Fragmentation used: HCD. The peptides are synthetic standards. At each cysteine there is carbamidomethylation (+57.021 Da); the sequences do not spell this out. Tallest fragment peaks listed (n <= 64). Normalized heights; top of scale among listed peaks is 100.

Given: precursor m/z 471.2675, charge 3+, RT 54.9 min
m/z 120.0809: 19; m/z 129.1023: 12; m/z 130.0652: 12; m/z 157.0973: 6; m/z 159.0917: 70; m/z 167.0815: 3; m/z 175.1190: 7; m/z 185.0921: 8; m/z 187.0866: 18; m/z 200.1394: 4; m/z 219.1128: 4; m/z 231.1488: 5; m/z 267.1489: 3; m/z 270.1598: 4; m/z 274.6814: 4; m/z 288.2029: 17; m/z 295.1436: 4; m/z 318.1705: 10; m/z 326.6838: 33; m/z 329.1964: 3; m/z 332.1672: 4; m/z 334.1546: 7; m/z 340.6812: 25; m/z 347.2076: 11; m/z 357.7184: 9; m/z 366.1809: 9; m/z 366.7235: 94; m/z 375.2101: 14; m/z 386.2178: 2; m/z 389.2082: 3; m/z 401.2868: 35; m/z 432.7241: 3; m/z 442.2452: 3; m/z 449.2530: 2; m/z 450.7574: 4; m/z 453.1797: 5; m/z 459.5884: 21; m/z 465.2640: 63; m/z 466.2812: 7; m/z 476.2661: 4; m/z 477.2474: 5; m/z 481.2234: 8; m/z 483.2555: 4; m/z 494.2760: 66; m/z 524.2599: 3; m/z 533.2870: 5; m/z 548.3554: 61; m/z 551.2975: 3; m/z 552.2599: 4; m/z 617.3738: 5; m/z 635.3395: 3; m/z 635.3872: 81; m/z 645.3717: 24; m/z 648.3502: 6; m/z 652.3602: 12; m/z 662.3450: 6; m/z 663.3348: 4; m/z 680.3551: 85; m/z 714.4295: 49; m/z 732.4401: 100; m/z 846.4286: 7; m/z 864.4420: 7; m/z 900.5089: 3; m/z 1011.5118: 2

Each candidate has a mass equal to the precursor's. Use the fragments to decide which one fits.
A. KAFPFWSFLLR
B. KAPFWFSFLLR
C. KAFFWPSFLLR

C - KAFFWPSFLLR.

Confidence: 0.99
Ions assigned: 120.0809 is F immonium, 157.0973 is int PS-CO, 159.0917 is W immonium, 167.0815 is int PS-H2O, 175.1190 is y(1), 185.0921 is int PS, 200.1394 is b(2), 219.1128 is int AF, 267.1489 is int FF-CO, 274.6814 is y(4)++, 288.2029 is y(2), 295.1436 is int FF, 329.1964 is b(3)-H2O, 332.1672 is b(5)-NH3++, 334.1546 is int FW, 340.6812 is b(5)++, 347.2076 is b(3), 357.7184 is y(6)-H2O++, 366.1809 is int AFF, 366.7235 is y(6)++, 389.2082 is b(6)++, 401.2868 is y(3), 432.7241 is b(7)++, 450.7574 is y(7)-H2O++, 465.2640 is p-H2O+++, 466.2812 is a(4), 476.2661 is b(4)-H2O, 477.2474 is b(4)-NH3, 481.2234 is int FFW, 494.2760 is b(4), 548.3554 is y(4), 552.2599 is int AFFW, 617.3738 is y(5)-H2O, 635.3872 is y(5), 652.3602 is a(5), 662.3450 is b(5)-H2O, 663.3348 is b(5)-NH3, 680.3551 is b(5), 714.4295 is y(6)-H2O, 732.4401 is y(6), 846.4286 is b(7)-H2O, 864.4420 is b(7), 900.5089 is y(7)-H2O, 1011.5118 is b(8)